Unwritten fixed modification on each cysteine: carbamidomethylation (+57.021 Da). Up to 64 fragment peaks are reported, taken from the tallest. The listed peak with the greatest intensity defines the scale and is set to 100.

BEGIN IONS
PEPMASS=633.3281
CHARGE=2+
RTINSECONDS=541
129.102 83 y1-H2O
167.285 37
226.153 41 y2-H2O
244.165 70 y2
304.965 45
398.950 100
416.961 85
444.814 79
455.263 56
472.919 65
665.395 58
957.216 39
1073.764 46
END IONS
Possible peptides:
1) KQELDSSHPPK | weak, 60%
2) none of these | weak, 40%
Observed mass: 1264.642 Da

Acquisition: Digestion: trypsin. The mass spectrometer used was Q Exactive HF, with HCD as the fragmentation method.